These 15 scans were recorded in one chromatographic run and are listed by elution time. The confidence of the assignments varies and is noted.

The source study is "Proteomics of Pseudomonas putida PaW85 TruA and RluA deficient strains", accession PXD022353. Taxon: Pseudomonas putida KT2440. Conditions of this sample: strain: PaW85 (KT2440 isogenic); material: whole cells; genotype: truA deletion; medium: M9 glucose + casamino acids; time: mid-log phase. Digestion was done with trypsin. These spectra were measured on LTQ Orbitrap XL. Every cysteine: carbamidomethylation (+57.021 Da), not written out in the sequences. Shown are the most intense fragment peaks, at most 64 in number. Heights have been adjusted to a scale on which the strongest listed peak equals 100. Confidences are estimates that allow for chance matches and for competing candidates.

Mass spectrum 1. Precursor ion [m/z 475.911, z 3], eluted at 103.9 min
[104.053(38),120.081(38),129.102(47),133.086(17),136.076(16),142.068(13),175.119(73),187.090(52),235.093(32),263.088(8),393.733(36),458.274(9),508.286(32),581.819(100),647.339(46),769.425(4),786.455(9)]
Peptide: MMFTQPSASLRR selected as M+1
Chance of being right: 0.90
Alternatives: none close
Matched peaks:
[104.053(38) Imm-M,120.081(38) Imm-F,129.102(47) unknown,133.086(17) unknown,136.076(16) unknown,142.068(13) unknown,175.119(73) y1,187.090(52) unknown,235.093(32) a2,263.088(8) b2,393.733(36) y7²⁺,458.274(9) unknown,508.286(32) y9²⁺,581.819(100) y10²⁺,647.339(46) y11²⁺,769.425(4) y7-NH3,786.455(9) y7]

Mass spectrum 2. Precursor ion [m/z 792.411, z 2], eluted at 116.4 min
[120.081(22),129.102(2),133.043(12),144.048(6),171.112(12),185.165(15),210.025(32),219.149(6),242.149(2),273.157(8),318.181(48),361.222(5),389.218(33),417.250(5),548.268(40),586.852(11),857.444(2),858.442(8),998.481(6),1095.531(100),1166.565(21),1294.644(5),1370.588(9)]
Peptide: VAFVAPPSTYTASSGK selected as M+1
Chance of being right: 0.90
Alternatives: none close
Matched peaks:
[120.081(22) Imm-F,129.102(2) y1-H2O,133.043(12) unknown,144.048(6) unknown,171.112(12) b2,185.165(15) unknown,210.025(32) unknown,219.149(6) unknown,242.149(2) unknown,273.157(8) y3-H2O,318.181(48) b3,361.222(5) unknown,389.218(33) int(AFVA),417.250(5) b4,548.268(40) y11²⁺,586.852(11) unknown,857.444(2) unknown,858.442(8) unknown,998.481(6) y10,1095.531(100) y11,1166.565(21) y12,1294.644(5) unknown,1370.588(9) unknown]

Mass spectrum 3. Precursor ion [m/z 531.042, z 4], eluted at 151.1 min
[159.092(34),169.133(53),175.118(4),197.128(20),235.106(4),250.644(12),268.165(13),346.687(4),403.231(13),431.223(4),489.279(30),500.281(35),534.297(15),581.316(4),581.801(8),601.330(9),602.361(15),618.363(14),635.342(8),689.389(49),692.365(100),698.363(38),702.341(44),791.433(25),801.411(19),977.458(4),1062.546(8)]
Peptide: YKGVLGINIGKNFDTPVER selected as M+1
Chance of being right: 0.85
Alternatives: none close
Matched peaks:
[159.092(34) unknown,169.133(53) unknown,175.118(4) y1,197.128(20) unknown,235.106(4) unknown,250.644(12) y4²⁺,268.165(13) unknown,346.687(4) unknown,403.231(13) y3,431.223(4) b4-NH3,489.279(30) unknown,500.281(35) y4,534.297(15) unknown,581.316(4) unknown,581.801(8) y10²⁺,601.330(9) y5,602.361(15) unknown,618.363(14) b6,635.342(8) unknown,689.389(49) unknown,692.365(100) unknown,698.363(38) unknown,702.341(44) unknown,791.433(25) unknown,801.411(19) unknown,977.458(4) y8,1062.546(8) unknown]

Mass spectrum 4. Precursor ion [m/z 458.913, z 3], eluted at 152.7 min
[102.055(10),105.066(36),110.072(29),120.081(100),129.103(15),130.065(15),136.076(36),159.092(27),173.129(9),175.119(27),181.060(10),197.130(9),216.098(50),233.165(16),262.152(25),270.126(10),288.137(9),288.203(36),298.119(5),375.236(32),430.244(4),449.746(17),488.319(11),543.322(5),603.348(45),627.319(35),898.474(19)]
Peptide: SQLFSAISHDLR selected as M+1
Chance of being right: 0.90
Alternatives: none close
Matched peaks:
[102.055(10) unknown,105.066(36) unknown,110.072(29) Imm-H,120.081(100) Imm-F,129.103(15) unknown,130.065(15) unknown,136.076(36) unknown,159.092(27) unknown,173.129(9) unknown,175.119(27) y1,181.060(10) unknown,197.130(9) unknown,216.098(50) b2,233.165(16) unknown,262.152(25) unknown,270.126(10) unknown,288.137(9) unknown,288.203(36) y2,298.119(5) unknown,375.236(32) unknown,430.244(4) unknown,449.746(17) unknown,488.319(11) unknown,543.322(5) unknown,603.348(45) unknown,627.319(35) y5,898.474(19) y8]

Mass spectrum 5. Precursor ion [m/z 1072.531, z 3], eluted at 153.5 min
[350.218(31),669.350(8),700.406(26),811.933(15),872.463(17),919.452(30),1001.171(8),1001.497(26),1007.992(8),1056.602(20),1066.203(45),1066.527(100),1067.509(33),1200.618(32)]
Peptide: MLVDSHCHLDRLDLTAHQGSLDAALQAAR selected as M+1
Chance of being right: 0.60
Alternatives: none close
Matched peaks:
[350.218(31) unknown,669.350(8) y13²⁺,700.406(26) y7,811.933(15) y16²⁺,872.463(17) unknown,919.452(30) unknown,1001.171(8) unknown,1001.497(26) unknown,1007.992(8) b17²⁺,1056.602(20) unknown,1066.203(45) p-H2O³⁺,1066.527(100) p-NH3³⁺,1067.509(33) unknown,1200.618(32) y12]

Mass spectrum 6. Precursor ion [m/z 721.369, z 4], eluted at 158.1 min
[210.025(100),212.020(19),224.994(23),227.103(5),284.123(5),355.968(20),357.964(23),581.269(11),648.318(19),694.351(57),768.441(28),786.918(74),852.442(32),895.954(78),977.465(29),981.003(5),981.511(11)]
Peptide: SLHDQLPEGLSMGNGRLEATEVQIASK selected as M+2
Chance of being right: 0.45
Alternatives: SIHDQLPEGLSMGNGRLEATEVQIASK selected as M+2 (prob. 0.45)
Matched peaks for the leading candidate:
[210.025(100) unknown,212.020(19) unknown,224.994(23) unknown,227.103(5) int(PE),284.123(5) int(PEG),355.968(20) unknown,357.964(23) unknown,581.269(11) b5,648.318(19) unknown,694.351(57) b6,768.441(28) unknown,786.918(74) y15²⁺,852.442(32) y16²⁺,895.954(78) y17²⁺,977.465(29) b9,981.003(5) y19²⁺,981.511(11) y19²⁺ isotope]

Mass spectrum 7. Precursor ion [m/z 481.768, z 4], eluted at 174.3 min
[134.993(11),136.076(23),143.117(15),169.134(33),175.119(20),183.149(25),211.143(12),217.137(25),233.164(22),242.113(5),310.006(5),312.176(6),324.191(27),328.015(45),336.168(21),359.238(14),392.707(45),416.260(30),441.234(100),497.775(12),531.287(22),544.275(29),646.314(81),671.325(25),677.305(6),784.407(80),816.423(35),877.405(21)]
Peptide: RVHYDIPLIGIDDLQR selected as M+1
Chance of being right: 0.99
Alternatives: none close
Matched peaks:
[134.993(11) unknown,136.076(23) Imm-Y,143.117(15) unknown,169.134(33) unknown,175.119(20) y1,183.149(25) int(IP-CO),211.143(12) int(IP),217.137(25) unknown,233.164(22) unknown,242.113(5) unknown,310.006(5) unknown,312.176(6) unknown,324.191(27) unknown,328.015(45) unknown,336.168(21) b5²⁺,359.238(14) unknown,392.707(45) b6²⁺,416.260(30) y3,441.234(100) b7²⁺,497.775(12) b8²⁺,531.287(22) y4,544.275(29) unknown,646.314(81) y5,671.325(25) b5,677.305(6) unknown,784.407(80) b6,816.423(35) y7,877.405(21) unknown]

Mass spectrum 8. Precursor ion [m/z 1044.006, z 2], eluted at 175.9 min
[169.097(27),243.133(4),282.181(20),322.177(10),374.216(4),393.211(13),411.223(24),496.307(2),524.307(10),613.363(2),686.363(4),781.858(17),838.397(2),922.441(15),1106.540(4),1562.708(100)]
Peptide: ELPALPEDDFSEAAQVAQR selected as M+1
Chance of being right: 0.90
Alternatives: none close
Matched peaks:
[169.097(27) int(PA),243.133(4) b2,282.181(20) int(LPA),322.177(10) b3-H2O,374.216(4) y3,393.211(13) b4-H2O,411.223(24) b4,496.307(2) unknown,524.307(10) b5,613.363(2) unknown,686.363(4) unknown,781.858(17) y14²⁺,838.397(2) y15²⁺,922.441(15) y17²⁺,1106.540(4) unknown,1562.708(100) y14]

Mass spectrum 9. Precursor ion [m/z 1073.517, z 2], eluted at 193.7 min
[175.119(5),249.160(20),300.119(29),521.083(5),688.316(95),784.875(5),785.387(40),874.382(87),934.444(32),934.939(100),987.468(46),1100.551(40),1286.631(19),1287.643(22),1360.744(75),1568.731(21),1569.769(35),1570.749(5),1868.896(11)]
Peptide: YLPDSPGQWLLGEPCQQR selected as M+2
Chance of being right: 0.85
Alternatives: YLPDSPGQ(+0.98)WLLGEPCQQR selected as M+1 (prob. 0.05)
Matched peaks for the leading candidate:
[175.119(5) y1,249.160(20) a2,300.119(29) int(PDS),521.083(5) unknown,688.316(95) y5,784.875(5) unknown,785.387(40) unknown,874.382(87) y7,934.444(32) y16²⁺,934.939(100) y16²⁺ isotope,987.468(46) y8,1100.551(40) y9,1286.631(19) y10,1287.643(22) y10 isotope,1360.744(75) unknown,1568.731(21) unknown,1569.769(35) unknown,1570.749(5) unknown,1868.896(11) unknown]

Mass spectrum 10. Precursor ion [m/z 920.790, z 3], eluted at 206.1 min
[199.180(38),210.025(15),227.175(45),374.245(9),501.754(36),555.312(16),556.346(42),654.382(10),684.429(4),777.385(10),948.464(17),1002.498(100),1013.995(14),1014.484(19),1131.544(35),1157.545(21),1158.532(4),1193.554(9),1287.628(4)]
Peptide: LLFAGTEMGADFDMNQYGLKPVNVK selected as M+2
Chance of being right: 0.90
Alternatives: none close
Matched peaks:
[199.180(38) a2,210.025(15) unknown,227.175(45) b2,374.245(9) b3,501.754(36) unknown,555.312(16) unknown,556.346(42) y5,654.382(10) unknown,684.429(4) y6,777.385(10) unknown,948.464(17) y17²⁺,1002.498(100) unknown,1013.995(14) y18²⁺,1014.484(19) unknown,1131.544(35) unknown,1157.545(21) y21²⁺,1158.532(4) unknown,1193.554(9) unknown,1287.628(4) unknown]

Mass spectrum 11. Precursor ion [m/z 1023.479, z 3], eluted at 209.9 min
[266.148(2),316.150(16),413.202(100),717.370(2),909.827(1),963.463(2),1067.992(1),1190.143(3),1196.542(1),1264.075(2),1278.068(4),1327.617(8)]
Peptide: KFLQAEMDKFFAGEEYAQ(+0.98)AEGYVPPAE selected as M+2
Chance of being right: 0.50
Alternatives: KFLQAEMDKFFAGEEYAQAEGYVPPAE selected as M+3 (prob. 0.05)
Matched peaks for the leading candidate:
[266.148(2) int(PPA),316.150(16) y3,413.202(100) y4,717.370(2) unknown,909.827(1) unknown,963.463(2) b8,1067.992(1) b18²⁺,1190.143(3) unknown,1196.542(1) b21²⁺,1264.075(2) unknown,1278.068(4) b22²⁺,1327.617(8) b23²⁺]

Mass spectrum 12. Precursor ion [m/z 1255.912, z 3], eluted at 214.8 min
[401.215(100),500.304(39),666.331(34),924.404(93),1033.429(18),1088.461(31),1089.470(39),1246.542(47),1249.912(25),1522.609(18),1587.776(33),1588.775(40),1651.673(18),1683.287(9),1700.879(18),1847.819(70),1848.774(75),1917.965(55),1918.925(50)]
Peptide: RVLMPTLEATCSLDLGCPVEEFSAFCDQHPER selected as M+1
Chance of being right: 0.90
Alternatives: none close
Matched peaks:
[401.215(100) y3,500.304(39) b4,666.331(34) y5,924.404(93) y15²⁺,1033.429(18) unknown,1088.461(31) y8,1089.470(39) y18²⁺,1246.542(47) y10,1249.912(25) p-NH3³⁺,1522.609(18) y12,1587.776(33) b14,1588.775(40) b14 isotope,1651.673(18) y13,1683.287(9) unknown,1700.879(18) b15,1847.819(70) y15,1848.774(75) unknown,1917.965(55) unknown,1918.925(50) unknown]

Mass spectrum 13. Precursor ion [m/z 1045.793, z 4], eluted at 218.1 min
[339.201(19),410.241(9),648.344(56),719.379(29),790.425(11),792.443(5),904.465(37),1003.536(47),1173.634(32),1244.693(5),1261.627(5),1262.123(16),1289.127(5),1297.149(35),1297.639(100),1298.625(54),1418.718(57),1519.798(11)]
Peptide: ATLLNKPVDWTQLDHVTSACASATPQLAAIVNAAPSAAFR selected as M+3
Chance of being right: 0.45
Alternatives: ATLLN(+0.98)KPVDWTQLDHVTSACASATPQLAAIVNAAPSAAFR selected as M+2 (prob. 0.10)
Matched peaks for the leading candidate:
[339.201(19) int(PQL),410.241(9) int(PQLA),648.344(56) y6,719.379(29) y7,790.425(11) y8,792.443(5) unknown,904.465(37) y9,1003.536(47) y10,1173.634(32) unknown,1244.693(5) unknown,1261.627(5) unknown,1262.123(16) unknown,1289.127(5) unknown,1297.149(35) unknown,1297.639(100) unknown,1298.625(54) unknown,1418.718(57) unknown,1519.798(11) unknown]

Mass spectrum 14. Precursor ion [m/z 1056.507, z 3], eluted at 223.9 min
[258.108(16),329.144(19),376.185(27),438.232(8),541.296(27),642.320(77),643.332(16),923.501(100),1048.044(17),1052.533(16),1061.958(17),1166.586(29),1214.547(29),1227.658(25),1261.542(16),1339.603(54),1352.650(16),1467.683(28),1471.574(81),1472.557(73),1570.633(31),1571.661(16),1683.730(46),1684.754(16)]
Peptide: EAVANNCGRLEWSVLDWNEPAIGFYQK selected as M+1
Chance of being right: 0.85
Alternatives: none close
Matched peaks:
[258.108(16) unknown,329.144(19) unknown,376.185(27) unknown,438.232(8) y3,541.296(27) unknown,642.320(77) y5,643.332(16) unknown,923.501(100) y8,1048.044(17) unknown,1052.533(16) y9,1061.958(17) unknown,1166.586(29) y10,1214.547(29) b11,1227.658(25) unknown,1261.542(16) unknown,1339.603(54) unknown,1352.650(16) y11,1467.683(28) y12,1471.574(81) unknown,1472.557(73) unknown,1570.633(31) unknown,1571.661(16) unknown,1683.730(46) unknown,1684.754(16) unknown]

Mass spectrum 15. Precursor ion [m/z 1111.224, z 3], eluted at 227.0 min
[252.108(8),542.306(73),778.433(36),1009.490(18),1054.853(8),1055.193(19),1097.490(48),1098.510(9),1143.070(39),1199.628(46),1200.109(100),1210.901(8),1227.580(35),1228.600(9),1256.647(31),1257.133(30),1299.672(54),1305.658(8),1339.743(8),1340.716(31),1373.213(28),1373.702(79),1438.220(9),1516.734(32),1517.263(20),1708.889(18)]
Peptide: AVEGTEFSILN(+0.98)DAFKGPTLIAFSNEHPGAAAR
Chance of being right: 0.80
Alternatives: none close
Matched peaks:
[252.108(8) unknown,542.306(73) y6,778.433(36) unknown,1009.490(18) y10,1054.853(8) unknown,1055.193(19) unknown,1097.490(48) unknown,1098.510(9) unknown,1143.070(39) y22²⁺,1199.628(46) y23²⁺,1200.109(100) unknown,1210.901(8) unknown,1227.580(35) y12,1228.600(9) unknown,1256.647(31) unknown,1257.133(30) unknown,1299.672(54) y25²⁺,1305.658(8) unknown,1339.743(8) unknown,1340.716(31) unknown,1373.213(28) y26²⁺,1373.702(79) unknown,1438.220(9) unknown,1516.734(32) y29²⁺,1517.263(20) unknown,1708.889(18) y17]